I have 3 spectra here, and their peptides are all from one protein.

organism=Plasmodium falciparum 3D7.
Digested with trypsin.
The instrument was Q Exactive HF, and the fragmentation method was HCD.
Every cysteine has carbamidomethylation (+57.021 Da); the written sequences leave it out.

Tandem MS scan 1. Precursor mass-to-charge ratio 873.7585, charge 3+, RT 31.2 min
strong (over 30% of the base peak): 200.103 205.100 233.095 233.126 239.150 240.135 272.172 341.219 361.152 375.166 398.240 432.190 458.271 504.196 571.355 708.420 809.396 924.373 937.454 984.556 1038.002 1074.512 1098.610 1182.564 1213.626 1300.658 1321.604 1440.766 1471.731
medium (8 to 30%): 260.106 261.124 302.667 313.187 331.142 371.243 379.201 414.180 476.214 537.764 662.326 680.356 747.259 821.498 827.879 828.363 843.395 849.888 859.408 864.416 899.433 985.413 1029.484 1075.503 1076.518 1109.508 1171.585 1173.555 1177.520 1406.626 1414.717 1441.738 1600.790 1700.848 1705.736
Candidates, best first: {"TMQALPYNTQGNSN[Deamidated]NYLHLSVPR": "90%", "TMQALPYNTQGNSNN[Deamidated]YLHLSVPR": "5%"}
Too few site-determining ions to place the modification firmly.
Interpreted peaks (best match): 200.103 is internal QA | 205.100 is a2 | 233.095 is b2 | 233.126 is internal PY-CO | 260.106 is internal MQ | 261.124 is internal PY | 272.172 is y2 | 313.187 is internal QAL | 331.142 is internal MQA | 361.152 is b3 | 371.243 is y3 | 375.166 is internal PYN | 414.180 is b4-H2O | 432.190 is b4 | 458.271 is y4 | 476.214 is internal PYNT | 571.355 is y5 | 708.420 is y6 | 821.498 is y7 | 899.433 is y16-NH3 2+ | 984.556 is y8 | 1029.484 is y18-NH3 2+ | 1038.002 is y18 2+ | 1098.610 is y9 | 1213.626 is y10 | 1300.658 is y11 | 1406.626 is b13 | 1414.717 is y12 | 1471.731 is y13 | 1700.848 is y15

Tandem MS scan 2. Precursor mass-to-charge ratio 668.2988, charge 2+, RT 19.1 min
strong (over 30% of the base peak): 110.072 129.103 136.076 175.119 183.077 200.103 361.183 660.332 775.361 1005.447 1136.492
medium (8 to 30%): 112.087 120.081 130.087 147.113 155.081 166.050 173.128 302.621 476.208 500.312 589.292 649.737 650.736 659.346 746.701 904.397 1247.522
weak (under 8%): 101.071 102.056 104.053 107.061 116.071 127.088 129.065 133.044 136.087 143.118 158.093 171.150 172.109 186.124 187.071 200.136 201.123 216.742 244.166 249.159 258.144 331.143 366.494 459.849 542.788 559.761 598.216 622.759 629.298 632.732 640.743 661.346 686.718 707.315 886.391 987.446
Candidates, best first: {"AQMTEDAIDGER": "99%"}
Interpreted peaks: 101.071 is imm. Q | 102.056 is imm. E | 104.053 is imm. M | 112.087 is imm. R-NH3 | 158.093 is y1-NH3 | 172.109 is a2 | 175.119 is y1 | 183.077 is b2-NH3 | 187.071 is internal DA | 200.103 is b2 | 331.143 is b3 | 361.183 is y3 | 476.208 is y4 | 589.292 is y5 | 660.332 is y6 | 775.361 is y7 | 886.391 is y8-H2O | 904.397 is y8 | 987.446 is y9-H2O | 1005.447 is y9 | 1136.492 is y10 | 1247.522 is y11-NH3

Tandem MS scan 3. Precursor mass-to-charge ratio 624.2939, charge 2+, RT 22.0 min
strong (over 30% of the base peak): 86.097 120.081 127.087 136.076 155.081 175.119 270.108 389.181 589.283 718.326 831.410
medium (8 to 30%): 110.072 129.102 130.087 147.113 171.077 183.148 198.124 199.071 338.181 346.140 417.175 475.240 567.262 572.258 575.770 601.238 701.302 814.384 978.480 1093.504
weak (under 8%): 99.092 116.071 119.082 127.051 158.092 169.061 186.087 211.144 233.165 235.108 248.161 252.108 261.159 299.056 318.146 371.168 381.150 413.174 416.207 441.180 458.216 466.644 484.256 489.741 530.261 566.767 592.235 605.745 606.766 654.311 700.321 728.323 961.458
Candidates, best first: {"[Delta:H(2)C(2)]-AGDFLENHYR": "90%"}
Interpreted peaks: 86.097 is imm. L/I | 110.072 is imm. H | 120.081 is imm. F | 127.087 is a2 | 136.076 is imm. Y | 155.081 is b2 | 158.092 is y1-NH3 | 175.119 is y1 | 233.165 is internal FL-CO | 252.108 is internal NH | 261.159 is internal FL | 270.108 is b3 | 338.181 is y2 | 381.150 is internal ENH | 389.181 is a4 | 416.207 is y6 2+ | 417.175 is b4 | 458.216 is y3-NH3 | 475.240 is y3 | 489.741 is y7 2+ | 530.261 is b5 | 566.767 is y9-H2O 2+ | 572.258 is y4-NH3 | 575.770 is y9 2+ | 589.283 is y4 | 700.321 is y5-H2O | 701.302 is y5-NH3 | 718.326 is y5 | 814.384 is y6-NH3 | 831.410 is y6 | 961.458 is y7-NH3 | 978.480 is y7 | 1093.504 is y8

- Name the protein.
  Complement C3 (C3, Q2UVX4, Bos taurus).